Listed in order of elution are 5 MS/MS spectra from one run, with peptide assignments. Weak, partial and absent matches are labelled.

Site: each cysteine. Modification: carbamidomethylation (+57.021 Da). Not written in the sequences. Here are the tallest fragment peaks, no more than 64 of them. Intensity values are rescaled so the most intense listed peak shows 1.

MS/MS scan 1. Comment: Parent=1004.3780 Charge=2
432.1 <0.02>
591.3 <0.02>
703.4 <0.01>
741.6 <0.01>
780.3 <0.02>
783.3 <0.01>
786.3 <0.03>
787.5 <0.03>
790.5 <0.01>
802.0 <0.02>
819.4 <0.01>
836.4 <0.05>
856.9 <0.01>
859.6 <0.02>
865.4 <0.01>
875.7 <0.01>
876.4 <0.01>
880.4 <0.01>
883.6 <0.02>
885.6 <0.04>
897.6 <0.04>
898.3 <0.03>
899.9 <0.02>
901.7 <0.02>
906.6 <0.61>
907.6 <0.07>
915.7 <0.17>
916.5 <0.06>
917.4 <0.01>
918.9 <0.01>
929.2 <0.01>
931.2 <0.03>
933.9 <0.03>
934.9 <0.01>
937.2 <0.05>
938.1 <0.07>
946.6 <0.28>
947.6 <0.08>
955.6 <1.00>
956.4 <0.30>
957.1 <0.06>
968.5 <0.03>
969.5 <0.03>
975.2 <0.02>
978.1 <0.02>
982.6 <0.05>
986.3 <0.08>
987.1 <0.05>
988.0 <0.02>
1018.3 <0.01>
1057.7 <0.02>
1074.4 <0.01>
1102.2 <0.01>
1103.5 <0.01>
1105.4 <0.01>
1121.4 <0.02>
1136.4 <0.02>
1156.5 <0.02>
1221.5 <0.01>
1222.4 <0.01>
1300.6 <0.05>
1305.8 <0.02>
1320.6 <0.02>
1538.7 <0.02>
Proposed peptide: THS(ph)REQS(ph)SQESGEETR - 40% or THS(ph)REQSS(ph)QESGEETR - 20% or THS(ph)REQSSQES(ph)GEETR - 20%
Too few site-determining ions to place the modification firmly.
Observed mass: 2006.741 Da
Peak labels (first sequence):
432.1 <0.02> <?>
591.3 <0.02> <y5>
703.4 <0.01> <?>
741.6 <0.01> <?>
780.3 <0.02> <?>
783.3 <0.01> <?>
786.3 <0.03> <?>
787.5 <0.03> <?>
790.5 <0.01> <?>
802.0 <0.02> <?>
819.4 <0.01> <?>
836.4 <0.05> <y14-98^2>
856.9 <0.01> <?>
859.6 <0.02> <?>
865.4 <0.01> <?>
875.7 <0.01> <?>
876.4 <0.01> <?>
880.4 <0.01> <?>
883.6 <0.02> <?>
885.6 <0.04> <y14^2>
897.6 <0.04> <?>
898.3 <0.03> <?>
899.9 <0.02> <?>
901.7 <0.02> <?>
906.6 <0.61> <?>
907.6 <0.07> <?>
915.7 <0.17> <?>
916.5 <0.06> <?>
917.4 <0.01> <?>
918.9 <0.01> <?>
929.2 <0.01> <?>
931.2 <0.03> <?>
933.9 <0.03> <?>
934.9 <0.01> <?>
937.2 <0.05> <?>
938.1 <0.07> <?>
946.6 <0.28> <?>
947.6 <0.08> <?>
955.6 <1.00> <precursor-98^2>
956.4 <0.30> <?>
957.1 <0.06> <?>
968.5 <0.03> <b7-18>
969.5 <0.03> <?>
975.2 <0.02> <?>
978.1 <0.02> <?>
982.6 <0.05> <?>
986.3 <0.08> <b7>
987.1 <0.05> <?>
988.0 <0.02> <?>
1018.3 <0.01> <?>
1057.7 <0.02> <?>
1074.4 <0.01> <?>
1102.2 <0.01> <?>
1103.5 <0.01> <?>
1105.4 <0.01> <?>
1121.4 <0.02> <?>
1136.4 <0.02> <?>
1156.5 <0.02> <?>
1221.5 <0.01> <?>
1222.4 <0.01> <?>
1300.6 <0.05> <y11-17>
1305.8 <0.02> <?>
1320.6 <0.02> <?>
1538.7 <0.02> <?>

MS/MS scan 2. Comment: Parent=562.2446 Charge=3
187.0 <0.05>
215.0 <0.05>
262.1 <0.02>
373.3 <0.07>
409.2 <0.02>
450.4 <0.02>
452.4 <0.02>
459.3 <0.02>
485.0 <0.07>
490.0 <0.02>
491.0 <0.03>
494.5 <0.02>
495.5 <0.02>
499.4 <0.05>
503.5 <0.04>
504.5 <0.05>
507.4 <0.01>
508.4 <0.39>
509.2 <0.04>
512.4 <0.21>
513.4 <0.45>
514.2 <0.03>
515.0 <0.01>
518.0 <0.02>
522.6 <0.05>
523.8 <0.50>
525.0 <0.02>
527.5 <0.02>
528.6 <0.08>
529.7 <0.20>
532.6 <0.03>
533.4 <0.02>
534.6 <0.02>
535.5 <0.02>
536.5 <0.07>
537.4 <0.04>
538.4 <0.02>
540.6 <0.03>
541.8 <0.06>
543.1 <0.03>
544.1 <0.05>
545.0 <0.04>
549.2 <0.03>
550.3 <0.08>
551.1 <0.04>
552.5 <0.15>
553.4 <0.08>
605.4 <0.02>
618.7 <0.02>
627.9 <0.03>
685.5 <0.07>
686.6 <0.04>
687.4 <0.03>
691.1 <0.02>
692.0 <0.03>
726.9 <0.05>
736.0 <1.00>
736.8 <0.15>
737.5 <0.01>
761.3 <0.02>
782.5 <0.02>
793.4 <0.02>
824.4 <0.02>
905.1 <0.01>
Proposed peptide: TLTDEVNS(ph)PDSDRR - 95%
Formula: C63H106N21O31P | Monoisotopic mass: 1683.7101 Da | Observed mass: 1683.712 Da
Peak labels:
187.0 <0.05> <?>
215.0 <0.05> <b2>
262.1 <0.02> <?>
373.3 <0.07> <?>
409.2 <0.02> <?>
450.4 <0.02> <?>
452.4 <0.02> <?>
459.3 <0.02> <?>
485.0 <0.07> <?>
490.0 <0.02> <?>
491.0 <0.03> <?>
494.5 <0.02> <?>
495.5 <0.02> <?>
499.4 <0.05> <?>
503.5 <0.04> <?>
504.5 <0.05> <?>
507.4 <0.01> <?>
508.4 <0.39> <?>
509.2 <0.04> <?>
512.4 <0.21> <?>
513.4 <0.45> <y8^2>
514.2 <0.03> <?>
515.0 <0.01> <?>
518.0 <0.02> <?>
522.6 <0.05> <?>
523.8 <0.50> <?>
525.0 <0.02> <?>
527.5 <0.02> <?>
528.6 <0.08> <y13^3>
529.7 <0.20> <precursor-98^3>
532.6 <0.03> <?>
533.4 <0.02> <?>
534.6 <0.02> <?>
535.5 <0.02> <?>
536.5 <0.07> <?>
537.4 <0.04> <?>
538.4 <0.02> <?>
540.6 <0.03> <?>
541.8 <0.06> <?>
543.1 <0.03> <?>
544.1 <0.05> <?>
545.0 <0.04> <?>
549.2 <0.03> <?>
550.3 <0.08> <?>
551.1 <0.04> <?>
552.5 <0.15> <?>
553.4 <0.08> <?>
605.4 <0.02> <?>
618.7 <0.02> <?>
627.9 <0.03> <y10^2>
685.5 <0.07> <y11^2>
686.6 <0.04> <?>
687.4 <0.03> <?>
691.1 <0.02> <?>
692.0 <0.03> <?>
726.9 <0.05> <?>
736.0 <1.00> <y12^2>
736.8 <0.15> <?>
737.5 <0.01> <?>
761.3 <0.02> <?>
782.5 <0.02> <?>
793.4 <0.02> <?>
824.4 <0.02> <?>
905.1 <0.01> <?>

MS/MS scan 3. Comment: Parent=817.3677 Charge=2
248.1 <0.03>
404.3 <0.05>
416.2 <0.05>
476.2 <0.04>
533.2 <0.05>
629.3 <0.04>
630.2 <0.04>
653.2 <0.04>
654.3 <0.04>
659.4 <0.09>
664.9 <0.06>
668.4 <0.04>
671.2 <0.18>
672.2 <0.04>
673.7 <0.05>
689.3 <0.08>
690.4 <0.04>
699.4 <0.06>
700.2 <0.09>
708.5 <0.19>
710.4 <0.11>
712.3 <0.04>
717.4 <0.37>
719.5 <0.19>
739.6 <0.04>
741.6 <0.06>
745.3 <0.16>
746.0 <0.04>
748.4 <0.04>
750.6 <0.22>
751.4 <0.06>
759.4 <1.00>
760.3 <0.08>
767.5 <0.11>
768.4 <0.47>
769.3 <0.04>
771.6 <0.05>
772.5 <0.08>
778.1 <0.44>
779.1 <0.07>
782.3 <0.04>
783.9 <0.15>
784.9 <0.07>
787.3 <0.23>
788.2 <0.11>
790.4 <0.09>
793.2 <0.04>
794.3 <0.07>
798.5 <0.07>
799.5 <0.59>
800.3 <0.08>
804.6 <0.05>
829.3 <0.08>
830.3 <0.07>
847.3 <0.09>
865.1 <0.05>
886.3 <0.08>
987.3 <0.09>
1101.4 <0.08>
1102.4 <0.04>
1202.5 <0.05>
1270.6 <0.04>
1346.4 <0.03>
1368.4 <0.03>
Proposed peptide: SLSGSTNTVSS(ph)EGVTK - 80% or SLSGSTNTVS(ph)SEGVTK - 15%
Too few site-determining ions to place the modification firmly.
Observed mass: 1632.721 Da
Peak labels (first sequence):
248.1 <0.03> <y2>
404.3 <0.05> <y4>
416.2 <0.05> <?>
476.2 <0.04> <?>
533.2 <0.05> <?>
629.3 <0.04> <b7-18>
630.2 <0.04> <b7-17>
653.2 <0.04> <?>
654.3 <0.04> <?>
659.4 <0.09> <?>
664.9 <0.06> <?>
668.4 <0.04> <y14-98^2>
671.2 <0.18> <?>
672.2 <0.04> <?>
673.7 <0.05> <?>
689.3 <0.08> <y7-98>
690.4 <0.04> <y7-98 13C>
699.4 <0.06> <?>
700.2 <0.09> <y6>
708.5 <0.19> <y14-18^2>
710.4 <0.11> <?>
712.3 <0.04> <?>
717.4 <0.37> <y14^2>
719.5 <0.19> <?>
739.6 <0.04> <?>
741.6 <0.06> <?>
745.3 <0.16> <?>
746.0 <0.04> <?>
748.4 <0.04> <b8>
750.6 <0.22> <?>
751.4 <0.06> <?>
759.4 <1.00> <?>
760.3 <0.08> <?>
767.5 <0.11> <?>
768.4 <0.47> <precursor-98^2>
769.3 <0.04> <?>
771.6 <0.05> <?>
772.5 <0.08> <?>
778.1 <0.44> <?>
779.1 <0.07> <?>
782.3 <0.04> <?>
783.9 <0.15> <?>
784.9 <0.07> <?>
787.3 <0.23> <y7>
788.2 <0.11> <y7 13C>
790.4 <0.09> <?>
793.2 <0.04> <?>
794.3 <0.07> <?>
798.5 <0.07> <?>
799.5 <0.59> <?>
800.3 <0.08> <?>
804.6 <0.05> <?>
829.3 <0.08> <b9-18>
830.3 <0.07> <?>
847.3 <0.09> <b9>
865.1 <0.05> <?>
886.3 <0.08> <y8>
987.3 <0.09> <y9>
1101.4 <0.08> <?>
1102.4 <0.04> <?>
1202.5 <0.05> <?>
1270.6 <0.04> <?>
1346.4 <0.03> <y13>
1368.4 <0.03> <b14-18>

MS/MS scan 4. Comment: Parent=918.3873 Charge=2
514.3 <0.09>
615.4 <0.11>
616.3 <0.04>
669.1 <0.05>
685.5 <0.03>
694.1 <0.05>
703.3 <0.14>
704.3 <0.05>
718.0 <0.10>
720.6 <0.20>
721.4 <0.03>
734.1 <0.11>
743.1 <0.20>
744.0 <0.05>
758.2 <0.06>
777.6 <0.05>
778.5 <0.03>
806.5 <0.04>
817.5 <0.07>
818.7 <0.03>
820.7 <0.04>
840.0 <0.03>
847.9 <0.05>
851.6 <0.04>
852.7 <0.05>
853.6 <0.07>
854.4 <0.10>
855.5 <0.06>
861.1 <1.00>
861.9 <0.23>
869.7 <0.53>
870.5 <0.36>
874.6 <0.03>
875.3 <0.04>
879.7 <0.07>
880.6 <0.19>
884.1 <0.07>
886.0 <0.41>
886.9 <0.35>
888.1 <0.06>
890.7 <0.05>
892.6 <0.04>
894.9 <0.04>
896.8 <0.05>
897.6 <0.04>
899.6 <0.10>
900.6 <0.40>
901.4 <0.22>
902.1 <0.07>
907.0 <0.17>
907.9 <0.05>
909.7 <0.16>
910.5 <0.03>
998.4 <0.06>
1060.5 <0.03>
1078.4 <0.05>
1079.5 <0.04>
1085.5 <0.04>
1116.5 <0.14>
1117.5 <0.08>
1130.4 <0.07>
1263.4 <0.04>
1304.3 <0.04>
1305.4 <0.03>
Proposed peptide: S(ph)PSPPPDGS(ph)PAATPEIR - 45% or SPS(ph)PPPDGS(ph)PAATPEIR - 35%
Too few site-determining ions to place the modification firmly.
Observed mass: 1834.760 Da
Peak labels (first sequence):
514.3 <0.09> <y4>
615.4 <0.11> <y5>
616.3 <0.04> <y5 13C>
669.1 <0.05> <?>
685.5 <0.03> <?>
694.1 <0.05> <?>
703.3 <0.14> <?>
704.3 <0.05> <?>
718.0 <0.10> <?>
720.6 <0.20> <?>
721.4 <0.03> <?>
734.1 <0.11> <y14-18^2>
743.1 <0.20> <y14^2>
744.0 <0.05> <?>
758.2 <0.06> <b7>
777.6 <0.05> <?>
778.5 <0.03> <?>
806.5 <0.04> <?>
817.5 <0.07> <?>
818.7 <0.03> <?>
820.7 <0.04> <?>
840.0 <0.03> <?>
847.9 <0.05> <?>
851.6 <0.04> <?>
852.7 <0.05> <?>
853.6 <0.07> <?>
854.4 <0.10> <y8>
855.5 <0.06> <y8 13C>
861.1 <1.00> <?>
861.9 <0.23> <?>
869.7 <0.53> <precursor-98^2>
870.5 <0.36> <?>
874.6 <0.03> <?>
875.3 <0.04> <?>
879.7 <0.07> <?>
880.6 <0.19> <?>
884.1 <0.07> <?>
886.0 <0.41> <?>
886.9 <0.35> <?>
888.1 <0.06> <?>
890.7 <0.05> <?>
892.6 <0.04> <?>
894.9 <0.04> <?>
896.8 <0.05> <?>
897.6 <0.04> <?>
899.6 <0.10> <?>
900.6 <0.40> <?>
901.4 <0.22> <?>
902.1 <0.07> <?>
907.0 <0.17> <?>
907.9 <0.05> <?>
909.7 <0.16> <?>
910.5 <0.03> <?>
998.4 <0.06> <?>
1060.5 <0.03> <y10-18>
1078.4 <0.05> <y10>
1079.5 <0.04> <?>
1085.5 <0.04> <?>
1116.5 <0.14> <?>
1117.5 <0.08> <?>
1130.4 <0.07> <?>
1263.4 <0.04> <?>
1304.3 <0.04> <?>
1305.4 <0.03> <?>

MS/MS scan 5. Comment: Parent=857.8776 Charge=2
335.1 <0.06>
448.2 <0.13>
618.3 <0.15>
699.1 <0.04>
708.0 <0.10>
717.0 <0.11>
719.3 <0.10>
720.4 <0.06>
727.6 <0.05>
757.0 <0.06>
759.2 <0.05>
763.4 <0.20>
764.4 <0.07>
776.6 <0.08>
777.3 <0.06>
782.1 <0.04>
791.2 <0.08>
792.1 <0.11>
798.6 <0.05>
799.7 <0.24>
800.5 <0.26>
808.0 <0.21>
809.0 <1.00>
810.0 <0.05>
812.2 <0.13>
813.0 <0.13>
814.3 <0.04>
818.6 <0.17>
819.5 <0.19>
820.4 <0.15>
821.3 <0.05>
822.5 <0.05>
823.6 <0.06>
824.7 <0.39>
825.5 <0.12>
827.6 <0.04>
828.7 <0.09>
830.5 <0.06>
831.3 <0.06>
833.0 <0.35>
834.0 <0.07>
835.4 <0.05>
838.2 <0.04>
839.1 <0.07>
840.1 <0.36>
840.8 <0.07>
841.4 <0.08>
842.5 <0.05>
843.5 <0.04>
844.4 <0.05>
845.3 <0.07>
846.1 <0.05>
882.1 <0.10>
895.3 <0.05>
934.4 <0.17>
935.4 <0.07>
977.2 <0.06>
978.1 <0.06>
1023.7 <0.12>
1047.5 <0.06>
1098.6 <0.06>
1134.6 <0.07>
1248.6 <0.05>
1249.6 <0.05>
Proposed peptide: S(ph)PSDNSLNTTGIICR - 50% or SPS(ph)DNSLNTTGIICR - 45%
Too few site-determining ions to place the modification firmly.
Observed mass: 1713.741 Da
Peak labels (first sequence):
335.1 <0.06> <y2>
448.2 <0.13> <y3>
618.3 <0.15> <y5>
699.1 <0.04> <?>
708.0 <0.10> <?>
717.0 <0.11> <y13-18^2>
719.3 <0.10> <y6>
720.4 <0.06> <y6 13C>
727.6 <0.05> <?>
757.0 <0.06> <?>
759.2 <0.05> <?>
763.4 <0.20> <?>
764.4 <0.07> <?>
776.6 <0.08> <?>
777.3 <0.06> <?>
782.1 <0.04> <?>
791.2 <0.08> <?>
792.1 <0.11> <?>
798.6 <0.05> <?>
799.7 <0.24> <?>
800.5 <0.26> <?>
808.0 <0.21> <?>
809.0 <1.00> <precursor-98^2>
810.0 <0.05> <?>
812.2 <0.13> <?>
813.0 <0.13> <?>
814.3 <0.04> <?>
818.6 <0.17> <?>
819.5 <0.19> <?>
820.4 <0.15> <y7>
821.3 <0.05> <y7 13C>
822.5 <0.05> <?>
823.6 <0.06> <?>
824.7 <0.39> <?>
825.5 <0.12> <?>
827.6 <0.04> <?>
828.7 <0.09> <?>
830.5 <0.06> <?>
831.3 <0.06> <?>
833.0 <0.35> <?>
834.0 <0.07> <?>
835.4 <0.05> <?>
838.2 <0.04> <?>
839.1 <0.07> <?>
840.1 <0.36> <?>
840.8 <0.07> <?>
841.4 <0.08> <?>
842.5 <0.05> <?>
843.5 <0.04> <?>
844.4 <0.05> <?>
845.3 <0.07> <?>
846.1 <0.05> <?>
882.1 <0.10> <?>
895.3 <0.05> <b8>
934.4 <0.17> <y8>
935.4 <0.07> <y8 13C>
977.2 <0.06> <?>
978.1 <0.06> <?>
1023.7 <0.12> <?>
1047.5 <0.06> <y9>
1098.6 <0.06> <?>
1134.6 <0.07> <y10>
1248.6 <0.05> <y11>
1249.6 <0.05> <b12-18>

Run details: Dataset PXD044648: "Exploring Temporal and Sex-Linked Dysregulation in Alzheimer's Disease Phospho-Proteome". Organism(s): Mus musculus. Recorded for this sample: material: hippocampus; time: 9 months of age; extract: TiO2-enriched phosphopeptides. Digest: trypsin. Measured on LTQ Orbitrap Elite (CID). Fragment m/z values are accurate only to about 0.5.